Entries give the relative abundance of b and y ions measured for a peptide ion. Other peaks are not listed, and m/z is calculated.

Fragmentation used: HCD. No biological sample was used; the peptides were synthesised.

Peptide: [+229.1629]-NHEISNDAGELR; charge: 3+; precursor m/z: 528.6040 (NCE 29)
(974.490, 16.0) y(9)+
(861.406, 66.0) y(8)+
(810.431, 2.0) b(5)+
(774.374, 22.0) y(7)+
(723.399, 6.0) b(4)+
(660.331, 21.0) y(6)+
(648.805, 6.0) b(10)++
(610.315, 33.0) b(3)+
(584.283, 5.0) b(9)++
(555.773, 5.0) b(8)++
(545.304, 27.0) y(5)+
(520.254, 28.0) b(7)++
(481.272, 26.0) b(2)+
(474.267, 18.0) y(4)+
(462.740, 6.0) b(6)++
(405.719, 12.0) b(5)++
(362.203, 31.0) b(4)++
(344.213, 2.0) b(1)+
(305.661, 100.0) b(3)++
(288.203, 17.0) y(2)+
(241.140, 18.0) b(2)++
(175.119, 8.0) y(1)+

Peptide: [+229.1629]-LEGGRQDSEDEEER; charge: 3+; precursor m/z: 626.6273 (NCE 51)
(1136.434, 1.0) y(9)+
(1008.375, 5.0) y(8)+
(893.348, 16.0) y(7)+
(806.316, 4.0) y(6)+
(742.441, 5.0) b(5)+
(677.274, 12.0) y(5)+
(658.818, 14.0) b(10)++
(601.304, 4.0) b(9)++
(586.340, 22.0) b(4)+
(562.247, 31.0) y(4)+
(536.783, 4.0) b(8)++
(529.318, 23.0) b(3)+
(493.267, 18.0) b(7)++
(472.297, 34.0) b(2)+
(435.753, 2.0) b(6)++
(433.204, 14.0) y(3)+
(371.724, 9.0) b(5)++
(343.254, 35.0) b(1)+
(304.162, 58.0) y(2)+
(175.119, 100.0) y(1)+

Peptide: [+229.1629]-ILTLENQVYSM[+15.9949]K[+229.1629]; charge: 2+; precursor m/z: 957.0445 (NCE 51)
(1041.614, 2.0) b(7)+
(913.556, 8.0) b(6)+
(799.513, 14.0) b(5)+
(670.470, 14.0) b(4)+
(557.386, 48.0) b(3)+
(456.338, 63.0) b(2)+
(376.276, 15.0) y(1)+
(343.254, 100.0) b(1)+

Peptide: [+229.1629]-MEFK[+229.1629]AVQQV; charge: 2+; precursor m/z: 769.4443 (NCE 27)
(1292.744, 5.0) b(7)+
(1177.678, 8.0) y(8)+
(1164.685, 14.0) b(6)+
(1065.617, 5.0) b(5)+
(1048.635, 12.0) y(7)+
(994.580, 3.0) b(4)+
(901.567, 5.0) y(6)+
(710.905, 100.0) b(8)++
(646.875, 74.0) b(7)++
(637.322, 6.0) b(3)+
(582.846, 51.0) b(6)++
(533.312, 17.0) b(5)++
(497.793, 14.0) b(4)++
(490.253, 16.0) b(2)+
(374.203, 9.0) y(3)+
(361.211, 8.0) b(1)+
(246.145, 5.0) y(2)+

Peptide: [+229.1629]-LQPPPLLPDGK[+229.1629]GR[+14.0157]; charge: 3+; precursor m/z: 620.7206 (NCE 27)
(1200.719, 18.0) b(9)+
(988.639, 9.0) b(7)+
(875.555, 17.0) b(6)+
(872.515, 21.0) y(6)+
(759.454, 9.0) y(12)++
(695.424, 68.0) y(11)++
(646.898, 10.0) y(10)++
(598.372, 6.0) y(9)++
(568.366, 3.0) b(3)+
(493.303, 4.0) y(7)++
(471.313, 38.0) b(2)+
(436.761, 23.0) y(6)++
(343.254, 16.0) b(1)+
(330.721, 100.0) y(4)++

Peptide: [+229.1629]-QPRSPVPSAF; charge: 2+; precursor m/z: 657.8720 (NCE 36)
(1078.621, 13.0) b(8)+
(957.515, 100.0) y(9)+
(894.536, 61.0) b(6)+
(698.415, 9.0) b(4)+
(611.383, 7.0) b(3)+
(575.333, 34.0) b(9)++
(539.814, 57.0) b(8)++
(496.298, 18.0) b(7)++
(447.772, 38.0) b(6)++
(421.208, 61.0) y(4)+
(358.229, 62.0) b(1)+
(324.155, 8.0) y(3)+
(237.123, 13.0) y(2)+
(166.086, 27.0) y(1)+

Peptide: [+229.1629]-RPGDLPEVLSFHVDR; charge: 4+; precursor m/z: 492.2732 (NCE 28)
(873.458, 7.0) y(7)+
(760.374, 39.0) y(6)+
(720.906, 16.0) b(11)++
(673.342, 22.0) y(5)+
(656.356, 10.0) y(11)++
(647.372, 47.0) b(10)++
(603.856, 41.0) b(9)++
(599.814, 13.0) y(10)++
(597.991, 7.0) b(14)+++
(547.314, 100.0) b(8)++
(526.626, 7.0) b(12)+++
(526.273, 48.0) y(4)+
(497.780, 91.0) b(7)++
(486.767, 8.0) y(8)++
(437.233, 5.0) y(7)++
(389.214, 33.0) y(3)+
(384.732, 11.0) b(5)++
(380.690, 19.0) y(6)++
(337.174, 12.0) y(5)++
(328.190, 30.0) b(4)++
(290.146, 10.0) y(2)+
(263.640, 42.0) y(4)++
(175.119, 16.0) y(1)+

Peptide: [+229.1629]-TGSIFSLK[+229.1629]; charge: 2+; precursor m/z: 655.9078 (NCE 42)
(822.456, 12.0) b(6)+
(735.424, 21.0) b(5)+
(723.460, 27.0) y(4)+
(588.355, 41.0) b(4)+
(576.392, 27.0) y(3)+
(489.360, 35.0) y(2)+
(475.271, 75.0) b(3)+
(388.239, 21.0) b(2)+
(376.276, 100.0) y(1)+
(331.218, 23.0) b(1)+